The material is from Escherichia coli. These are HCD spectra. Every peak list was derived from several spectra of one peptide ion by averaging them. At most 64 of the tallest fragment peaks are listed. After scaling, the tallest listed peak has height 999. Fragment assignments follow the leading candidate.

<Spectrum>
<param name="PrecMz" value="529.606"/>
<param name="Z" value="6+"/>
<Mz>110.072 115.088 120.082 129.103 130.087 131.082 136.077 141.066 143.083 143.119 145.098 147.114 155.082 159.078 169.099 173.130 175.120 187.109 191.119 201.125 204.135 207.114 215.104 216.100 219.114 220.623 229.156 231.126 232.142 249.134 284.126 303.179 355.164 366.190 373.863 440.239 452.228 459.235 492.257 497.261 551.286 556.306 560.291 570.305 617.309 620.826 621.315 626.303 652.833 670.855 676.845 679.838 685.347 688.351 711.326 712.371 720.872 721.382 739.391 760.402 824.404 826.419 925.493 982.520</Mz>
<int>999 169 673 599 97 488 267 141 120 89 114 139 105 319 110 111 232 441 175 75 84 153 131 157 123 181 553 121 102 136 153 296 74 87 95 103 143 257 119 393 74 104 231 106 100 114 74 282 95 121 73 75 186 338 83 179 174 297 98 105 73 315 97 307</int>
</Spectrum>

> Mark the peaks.
mz,ion
175.120,y1 +R
232.142,y2 +G
303.179,y3 +A
440.239,y4 +H
220.623,y4++
497.261,y5 +G
249.134,y5++
626.303,y6 +E
739.391,y7 +L
826.419,y8 +S
925.493,y9 +V
982.520,y10 +G
560.291,y11++ +H
373.863,y11+++
617.309,y12++ +N
652.833,y13++ +A
688.351,y14++ +A
459.235,y14+++
492.257,y15+++ +V
159.078,b2 +SA
216.100,b3 +G
452.228,b5 +VH
670.855,b14++
685.347,b22+++
551.286,y11-H2O++
679.838,y14-NH3++
141.066,b2-H2O
712.371,b15-H2O++
131.082,a2
115.088,int AA-CO
143.083,int AA
169.099,int PA
173.130,int SL-CO
187.109,int VS
201.125,int SL
215.104,int DV
284.126,int PAD
355.164,int PADA
110.072,imm(H)

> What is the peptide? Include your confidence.
SAGVHGLVKHPADATAADVAANHGVSLEGHAGR (99%)

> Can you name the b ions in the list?
b2, b3, b5, b14 and b22.

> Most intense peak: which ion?
The peak at m/z 110.072 is the ion imm(H), which here means the immonium ion of histidine.

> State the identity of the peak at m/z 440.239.
For m/z 440.239, the assignment is y4: the last 4 residues (HAGR), charge 1+.